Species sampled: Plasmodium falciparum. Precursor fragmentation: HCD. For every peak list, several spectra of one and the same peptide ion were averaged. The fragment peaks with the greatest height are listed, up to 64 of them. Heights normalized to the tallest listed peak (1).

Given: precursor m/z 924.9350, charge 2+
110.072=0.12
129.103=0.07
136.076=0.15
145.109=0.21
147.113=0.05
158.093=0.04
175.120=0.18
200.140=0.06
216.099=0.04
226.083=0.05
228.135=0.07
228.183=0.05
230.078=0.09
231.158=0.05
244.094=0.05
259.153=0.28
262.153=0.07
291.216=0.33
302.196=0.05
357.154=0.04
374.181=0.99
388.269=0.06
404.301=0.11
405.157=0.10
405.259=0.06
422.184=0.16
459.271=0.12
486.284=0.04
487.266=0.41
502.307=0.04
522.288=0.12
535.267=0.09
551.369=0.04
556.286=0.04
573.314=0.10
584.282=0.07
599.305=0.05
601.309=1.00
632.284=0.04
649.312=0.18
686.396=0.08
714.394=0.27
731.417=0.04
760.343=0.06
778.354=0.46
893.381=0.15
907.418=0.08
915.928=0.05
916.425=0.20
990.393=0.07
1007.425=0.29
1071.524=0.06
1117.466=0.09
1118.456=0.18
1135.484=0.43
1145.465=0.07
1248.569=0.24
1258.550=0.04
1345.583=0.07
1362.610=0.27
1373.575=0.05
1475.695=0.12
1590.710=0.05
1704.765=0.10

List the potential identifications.
* [+144.1021]-NDLNIQNDENIC[+57.0215]SR 99%

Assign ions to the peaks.
145.109 -> cleaved tag, 158.093 -> y1-NH3, 175.120 -> y1, 200.140 -> int LN-CO, 216.099 -> int EN-CO, 226.083 -> int EN-H2O, 228.135 -> int LN, 230.078 -> int ND, 231.158 -> a1, 244.094 -> int EN, 259.153 -> b1, 262.153 -> y2, 357.154 -> b2-NH3, 374.181 -> b2, 405.157 -> y3-NH3, 422.184 -> y3, 459.271 -> a3, 487.266 -> b3, 535.267 -> y4, 573.314 -> a4, 584.282 -> b4-NH3, 601.309 -> b4, 632.284 -> y5-NH3, 649.312 -> y5, 686.396 -> a5, 714.394 -> b5, 760.343 -> y6-H2O, 778.354 -> y6, 893.381 -> y7, 915.928 -> precursor-H2O++, 916.425 -> precursor-NH3++, 990.393 -> y8-NH3, 1007.425 -> y8, 1071.524 -> b8, 1117.466 -> y9-H2O, 1118.456 -> y9-NH3, 1135.484 -> y9, 1248.569 -> y10, 1345.583 -> y11-NH3, 1362.610 -> y11, 1475.695 -> y12, 1590.710 -> y13